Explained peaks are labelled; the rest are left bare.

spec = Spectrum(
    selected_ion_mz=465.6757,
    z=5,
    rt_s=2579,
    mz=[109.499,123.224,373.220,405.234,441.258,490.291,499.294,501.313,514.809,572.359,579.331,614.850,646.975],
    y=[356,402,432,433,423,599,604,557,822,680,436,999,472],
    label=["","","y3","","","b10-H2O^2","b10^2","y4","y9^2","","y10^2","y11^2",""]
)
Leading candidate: RGIDKAVASVVAELETLAKPTR
Confidence: 90%
Modifications: none
Chemical formula: C101H178N30O32
Calculated mass: 2323.3223 Da
Error: +8.5 ppm
Explained intensity: 62%
Bonds covered: 6 of 21
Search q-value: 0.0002
Protein match: Chaperonin GroEL (groL, A0A4V0YRB5)
Position in protein: 118-139
Measured neutral mass: 2323.342 Da

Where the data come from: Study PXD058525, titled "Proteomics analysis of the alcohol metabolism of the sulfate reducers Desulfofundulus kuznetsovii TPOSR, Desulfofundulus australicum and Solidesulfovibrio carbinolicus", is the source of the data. The sample: material: cells; genotype: wild type; treatment: electron donor: ethanol; dose: 20 mM; medium: sulfate basal medium with cobalt and vitamin B12; time: mid-exponential phase. The digesting enzyme was trypsin. For these measurements the instrument was Orbitrap Exploris 480 and fragmentation was done by HCD.